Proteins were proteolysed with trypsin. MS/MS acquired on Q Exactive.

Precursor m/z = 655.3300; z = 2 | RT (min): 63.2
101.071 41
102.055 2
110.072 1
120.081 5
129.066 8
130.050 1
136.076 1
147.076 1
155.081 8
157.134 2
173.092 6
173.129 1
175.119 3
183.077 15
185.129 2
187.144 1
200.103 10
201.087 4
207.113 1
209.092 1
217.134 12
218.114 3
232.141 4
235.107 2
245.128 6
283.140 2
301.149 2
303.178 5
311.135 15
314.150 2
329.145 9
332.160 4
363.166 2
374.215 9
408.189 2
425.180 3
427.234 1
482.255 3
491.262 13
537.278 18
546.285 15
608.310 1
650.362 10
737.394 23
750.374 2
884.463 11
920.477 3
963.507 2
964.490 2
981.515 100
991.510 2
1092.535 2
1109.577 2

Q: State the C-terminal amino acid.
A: Arginine [R].

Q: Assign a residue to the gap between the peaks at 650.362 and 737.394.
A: The peaks are 87.032 apart, matching serine (S) with residue mass 87.032.

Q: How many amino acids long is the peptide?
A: 12 residues in total.

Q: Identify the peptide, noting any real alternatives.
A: EAQPFSLYAAGR [99%]

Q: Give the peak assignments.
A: {"y9": 981.515, "imm(Q)": 101.071, "y7": 737.394, "y5": 537.278, "b3-H2O": 311.135, "y10-H2O 2+": 546.285, "b2-H2O": 183.077, "y9 2+": 491.262, "int. PF-CO": 217.134, "y8": 884.463, "int. AQ": 200.103, "y6": 650.362, "y4": 374.215, "b3": 329.145, "int. AG": 129.066, "a2": 173.092, "int. PF": 245.128, "y3": 303.178, "imm(F)": 120.081, "y2": 232.141, "int. PFS": 332.160, "b2": 201.087, "y1": 175.119, "y9-H2O 2+": 482.255, "int. PFS-H2O": 314.150, "y9-NH3": 964.490, "y10": 1109.577, "a1": 102.055, "int. FS": 235.107, "y9-H2O": 963.507, "b4-H2O": 408.189, "a3": 301.149, "int. YAAG": 363.166, "imm(Y)": 136.076, "int. PFSLY": 608.310, "int. FS-CO": 207.113}